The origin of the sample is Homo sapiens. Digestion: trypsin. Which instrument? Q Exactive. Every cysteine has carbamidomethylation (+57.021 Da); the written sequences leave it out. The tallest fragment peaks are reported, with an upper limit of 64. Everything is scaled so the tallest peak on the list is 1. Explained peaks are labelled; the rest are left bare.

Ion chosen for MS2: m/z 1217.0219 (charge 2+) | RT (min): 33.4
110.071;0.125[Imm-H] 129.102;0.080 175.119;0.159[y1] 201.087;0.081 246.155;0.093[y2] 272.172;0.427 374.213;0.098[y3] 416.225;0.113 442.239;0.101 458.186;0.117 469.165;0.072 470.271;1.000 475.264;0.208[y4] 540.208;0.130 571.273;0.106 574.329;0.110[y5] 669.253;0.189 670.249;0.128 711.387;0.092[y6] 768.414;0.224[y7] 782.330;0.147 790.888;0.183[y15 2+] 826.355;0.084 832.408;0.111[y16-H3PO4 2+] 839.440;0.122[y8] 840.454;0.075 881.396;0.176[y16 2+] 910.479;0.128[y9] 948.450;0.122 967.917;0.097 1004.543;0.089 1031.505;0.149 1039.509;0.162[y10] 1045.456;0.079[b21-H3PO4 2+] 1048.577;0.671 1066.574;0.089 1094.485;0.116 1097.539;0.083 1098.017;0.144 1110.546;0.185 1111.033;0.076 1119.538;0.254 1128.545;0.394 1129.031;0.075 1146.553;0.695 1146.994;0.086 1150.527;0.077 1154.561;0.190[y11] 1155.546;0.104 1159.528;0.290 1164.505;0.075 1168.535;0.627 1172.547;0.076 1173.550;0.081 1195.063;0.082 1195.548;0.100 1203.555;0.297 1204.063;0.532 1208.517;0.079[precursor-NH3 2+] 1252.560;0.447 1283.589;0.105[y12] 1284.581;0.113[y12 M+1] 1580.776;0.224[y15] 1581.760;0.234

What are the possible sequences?
EEAGIGDT(ph)PSLEDEAAGHVTQAR
Estimated confidence: fairly confident
Next best: -

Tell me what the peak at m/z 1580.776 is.
Peak m/z 1580.776 -> y15: the last 15 residues (PSLEDEAAGHVTQAR), charge 1+.

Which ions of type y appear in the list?
y1, y2, y3, y4, y5, y6, y7, y8, y9, y10, y11, y12, y15 and y16.

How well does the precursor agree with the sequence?
Referenced to the computed m/z of 1217.0319, the error is -8.2 ppm.

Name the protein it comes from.
Isoform Fetal-tau of Microtubule-associated protein tau (MAPT, P10636-2), residues 46 to 68; it is shared, with other genes numbering 2.